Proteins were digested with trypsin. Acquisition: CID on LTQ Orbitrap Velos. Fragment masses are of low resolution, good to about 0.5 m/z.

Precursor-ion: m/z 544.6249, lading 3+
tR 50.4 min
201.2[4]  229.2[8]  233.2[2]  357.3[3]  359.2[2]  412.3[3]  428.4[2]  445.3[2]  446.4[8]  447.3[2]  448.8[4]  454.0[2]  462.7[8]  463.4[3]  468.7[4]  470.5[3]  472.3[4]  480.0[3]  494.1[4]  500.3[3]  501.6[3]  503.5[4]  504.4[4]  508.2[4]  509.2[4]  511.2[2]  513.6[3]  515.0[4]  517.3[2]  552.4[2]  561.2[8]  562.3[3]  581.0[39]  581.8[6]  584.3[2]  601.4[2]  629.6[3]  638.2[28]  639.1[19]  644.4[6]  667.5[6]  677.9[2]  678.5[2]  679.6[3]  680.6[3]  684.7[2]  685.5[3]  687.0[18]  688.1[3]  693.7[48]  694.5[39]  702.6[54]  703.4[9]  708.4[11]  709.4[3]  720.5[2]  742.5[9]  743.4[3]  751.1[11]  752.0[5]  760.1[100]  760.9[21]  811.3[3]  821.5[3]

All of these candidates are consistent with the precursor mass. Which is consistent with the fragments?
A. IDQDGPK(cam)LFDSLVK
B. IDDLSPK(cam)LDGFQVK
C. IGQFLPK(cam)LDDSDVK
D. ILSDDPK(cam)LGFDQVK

It's A: IDQDGPK(cam)LFDSLVK. b and y ions with a match: 18 for A, 8 for B, 6 for C and 6 for D.

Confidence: fairly confident
Fragment annotation: 359.2 = y3, 446.4 = y4, 561.2 = y5, 708.4 = y6, 821.5 = y7, 581.0 = y10²⁺, 638.2 = y11²⁺, 702.6 = y12²⁺, 760.1 = y13²⁺, 229.2 = b2, 357.3 = b3, 472.3 = b4, 811.3 = b7, 693.7 = b12²⁺, 751.1 = y13-H2O²⁺, 447.3 = y4 iso1, 562.3 = y5 iso1, 709.4 = y6 iso1